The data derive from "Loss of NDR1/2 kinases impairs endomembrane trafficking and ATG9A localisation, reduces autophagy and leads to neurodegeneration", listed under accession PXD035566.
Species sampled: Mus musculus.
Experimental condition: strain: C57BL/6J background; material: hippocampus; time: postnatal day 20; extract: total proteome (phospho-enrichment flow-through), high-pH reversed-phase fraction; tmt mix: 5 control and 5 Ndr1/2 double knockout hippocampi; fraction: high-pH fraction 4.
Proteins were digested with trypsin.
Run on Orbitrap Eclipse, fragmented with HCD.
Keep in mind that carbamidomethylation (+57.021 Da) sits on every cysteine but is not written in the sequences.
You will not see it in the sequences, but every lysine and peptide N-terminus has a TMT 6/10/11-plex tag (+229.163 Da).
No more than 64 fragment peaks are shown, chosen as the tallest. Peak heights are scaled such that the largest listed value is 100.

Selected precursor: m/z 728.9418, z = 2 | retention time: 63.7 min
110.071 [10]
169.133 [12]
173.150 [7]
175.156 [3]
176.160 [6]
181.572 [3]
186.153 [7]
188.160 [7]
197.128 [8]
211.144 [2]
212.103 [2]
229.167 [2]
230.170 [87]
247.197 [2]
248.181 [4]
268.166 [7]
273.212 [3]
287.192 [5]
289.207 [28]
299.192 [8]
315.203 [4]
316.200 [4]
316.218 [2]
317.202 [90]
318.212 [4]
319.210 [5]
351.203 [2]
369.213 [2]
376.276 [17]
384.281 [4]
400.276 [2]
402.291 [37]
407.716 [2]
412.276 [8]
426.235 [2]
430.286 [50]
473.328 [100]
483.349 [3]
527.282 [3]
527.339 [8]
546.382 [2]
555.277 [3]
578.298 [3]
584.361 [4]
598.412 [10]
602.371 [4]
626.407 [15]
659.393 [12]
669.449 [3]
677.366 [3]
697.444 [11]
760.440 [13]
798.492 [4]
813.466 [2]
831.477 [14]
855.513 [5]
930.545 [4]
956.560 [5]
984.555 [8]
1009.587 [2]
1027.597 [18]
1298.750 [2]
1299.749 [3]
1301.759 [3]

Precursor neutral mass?
With 1.00728 as the proton mass, (m/z − 1.00728) × 2 = 1455.869 Da.

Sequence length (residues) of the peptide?
A total of 10 residues.

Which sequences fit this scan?
* SLPVATGEPK (99%)

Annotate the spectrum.
internal-PV-CO 169.13, internal-PV 197.13, internal-LP 211.14, tag ion 230.17, internal-PVA 268.17, a1 289.21, b1 317.20, internal-PVAT 369.21, y1 376.28, a2 402.29, b2-H2O 412.28, internal-PVATG 426.24, b2 430.29, y2 473.33, b3 527.34, internal-PVATGE 555.28, y3-H2O 584.36, a4 598.41, y3 602.37, b4 626.41, y4 659.39, a5 669.45, b5 697.44, y5 760.44, b6 798.49, y6-H2O 813.47, y6 831.48, b7 855.51, y7 930.55, a8 956.56, b8 984.56, y8-H2O 1009.59, y8 1027.60

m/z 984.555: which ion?
Ion b8 is the peak at m/z 984.555: the first 8 residues (SLPVATGE), charge 1+.